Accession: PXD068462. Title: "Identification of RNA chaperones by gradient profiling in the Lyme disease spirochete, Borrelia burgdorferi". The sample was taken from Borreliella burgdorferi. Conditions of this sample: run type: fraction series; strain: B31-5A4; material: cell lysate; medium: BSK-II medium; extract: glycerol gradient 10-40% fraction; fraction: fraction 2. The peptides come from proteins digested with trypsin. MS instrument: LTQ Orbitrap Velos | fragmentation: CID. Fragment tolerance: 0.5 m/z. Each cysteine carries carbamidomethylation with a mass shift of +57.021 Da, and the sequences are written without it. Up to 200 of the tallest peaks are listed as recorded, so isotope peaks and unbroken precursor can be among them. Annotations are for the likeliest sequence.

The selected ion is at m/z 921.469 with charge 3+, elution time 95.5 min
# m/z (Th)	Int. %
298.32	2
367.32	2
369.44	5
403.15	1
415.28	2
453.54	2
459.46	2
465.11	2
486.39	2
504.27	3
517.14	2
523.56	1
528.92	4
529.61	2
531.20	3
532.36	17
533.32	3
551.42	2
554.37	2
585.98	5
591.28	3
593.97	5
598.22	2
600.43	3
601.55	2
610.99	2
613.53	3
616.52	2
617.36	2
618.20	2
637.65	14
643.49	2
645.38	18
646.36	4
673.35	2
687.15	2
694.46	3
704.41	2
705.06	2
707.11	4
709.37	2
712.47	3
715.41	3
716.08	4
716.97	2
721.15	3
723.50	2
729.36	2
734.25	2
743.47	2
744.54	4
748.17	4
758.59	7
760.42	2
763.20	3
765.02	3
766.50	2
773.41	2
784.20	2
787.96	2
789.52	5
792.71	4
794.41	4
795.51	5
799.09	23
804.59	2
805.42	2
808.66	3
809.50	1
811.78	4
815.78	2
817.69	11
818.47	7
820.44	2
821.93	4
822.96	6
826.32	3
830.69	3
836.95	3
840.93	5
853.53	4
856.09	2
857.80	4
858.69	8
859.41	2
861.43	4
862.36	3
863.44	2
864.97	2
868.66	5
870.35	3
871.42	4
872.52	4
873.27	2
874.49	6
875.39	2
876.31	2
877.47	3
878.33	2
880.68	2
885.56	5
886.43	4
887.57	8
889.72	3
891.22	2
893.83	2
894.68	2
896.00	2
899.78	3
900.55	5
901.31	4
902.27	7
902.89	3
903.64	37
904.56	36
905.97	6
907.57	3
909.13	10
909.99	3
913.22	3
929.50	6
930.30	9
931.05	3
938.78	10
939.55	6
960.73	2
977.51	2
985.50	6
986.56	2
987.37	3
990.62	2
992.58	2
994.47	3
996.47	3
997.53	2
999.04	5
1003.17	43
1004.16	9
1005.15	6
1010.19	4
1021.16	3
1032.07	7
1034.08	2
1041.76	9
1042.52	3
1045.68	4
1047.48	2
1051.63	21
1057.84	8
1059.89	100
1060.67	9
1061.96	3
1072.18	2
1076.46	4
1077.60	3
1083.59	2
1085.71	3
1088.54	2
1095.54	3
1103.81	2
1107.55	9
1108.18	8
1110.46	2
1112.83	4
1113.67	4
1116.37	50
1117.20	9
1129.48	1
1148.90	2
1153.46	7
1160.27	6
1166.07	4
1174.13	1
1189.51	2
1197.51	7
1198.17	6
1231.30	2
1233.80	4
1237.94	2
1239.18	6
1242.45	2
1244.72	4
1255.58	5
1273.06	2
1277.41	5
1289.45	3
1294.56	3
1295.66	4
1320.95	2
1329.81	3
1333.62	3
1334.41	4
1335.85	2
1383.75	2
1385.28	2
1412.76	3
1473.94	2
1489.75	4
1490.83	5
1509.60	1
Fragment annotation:
- y12^2+, 637.65
- y16^2+, 817.69
- y18^2+ +QN, 938.78
- y19^2+ +E, 1003.17
- y20^2+ +L, 1059.89
- y21^2+ +I, 1116.37
- y22^3+ +Y, 799.09
- b3 +[Gln->pyro-Glu]-QSV, 298.32
- b5 +AY, 532.36
- b6 +I, 645.38
- b7 +L, 758.59
- b8 +E, 887.57
- b14, 1489.75
- y21-H2O^2+ or y21-NH3^2+, 1107.55
- b5 M+1, 533.32
- b6 M+1, 646.36
Top candidate: [Gln->pyro-Glu]-QSVAYILEQNGFGVSEAKDGLEGVLR - 99%
Mods: cyclisation to pyroglutamate on the N-terminus; Calculated monoisotopic mass: 2761.3923 Da; Backbone bonds with an ion: 8 of 25; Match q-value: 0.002; Protein: Chemotaxis response regulator (BB_0570, O51517); Stretches of unproven order: Q1-V3, Q9-N10, G11-V14, S15-R26